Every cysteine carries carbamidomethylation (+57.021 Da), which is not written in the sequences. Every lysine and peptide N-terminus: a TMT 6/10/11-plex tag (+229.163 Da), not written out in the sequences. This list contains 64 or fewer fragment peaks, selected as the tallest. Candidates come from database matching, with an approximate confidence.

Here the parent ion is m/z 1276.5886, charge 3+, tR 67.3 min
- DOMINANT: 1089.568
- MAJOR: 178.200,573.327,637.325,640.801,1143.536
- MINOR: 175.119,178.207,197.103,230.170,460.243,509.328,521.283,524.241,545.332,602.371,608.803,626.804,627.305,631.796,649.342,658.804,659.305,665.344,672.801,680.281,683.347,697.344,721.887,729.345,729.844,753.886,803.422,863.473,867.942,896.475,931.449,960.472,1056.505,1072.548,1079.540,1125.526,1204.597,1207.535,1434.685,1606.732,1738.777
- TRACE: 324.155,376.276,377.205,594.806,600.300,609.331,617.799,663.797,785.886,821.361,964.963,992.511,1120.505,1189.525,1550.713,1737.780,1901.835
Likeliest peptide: M(ox)M(ox)LPPECSHLLVEEYMGDTEDPETLQAQFR [almost certain]
Formula: C161[13C]4H256N39[15N]O56S4
Monoisotopic mass: 3826.7401 Da
Precursor mass error: +1.0 ppm
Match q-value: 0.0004
Protein match: Pyrethroid hydrolase Ces2a (Ces2a, Q8QZR3)
Position in protein: 378-407
Stretches of unproven order: P4-E6, V12-Y15, G17-D18, T19-E20, T24-L25, A27-F29
Interpreted peaks:
175.119 → y1
230.170 → intact tag
324.155 → PPE internal
377.205 → b1
460.243 → b2-CH4SO
521.283 → y4
524.241 → b2
573.327 → b3-CH4SO
609.331 → a3
637.325 → b3
649.342 → y5
658.804 → y11-NH3++
659.305 → y11-NH3++ 13C
663.797 → b9-H2O++
672.801 → b9++
729.345 → b10++
729.844 → b10++ 13C
785.886 → b11++
863.473 → y7
896.475 → b6-CH4SO
960.472 → b6
992.511 → y8
1056.505 → b7-CH4SO
1072.548 → y9-NH3
1089.568 → y9
1120.505 → b7
1143.536 → b8-CH4SO
1189.525 → b8-H2O
1204.597 → y10
1207.535 → b8
1434.685 → y12
1606.732 → y14
1737.780 → y15
1738.777 → y15 13C

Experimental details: This one is from Mus musculus. Experimental condition: run type: fraction series; material: liver; genotype: Hlcs floxed; time: 24 h fasted; tmt mix: eGFP-injected control and iCre-injected Hlcs liver knockout; fraction: 21. The peptides result from digestion with trypsin. Spectra were recorded on Orbitrap Fusion Lumos using HCD fragmentation.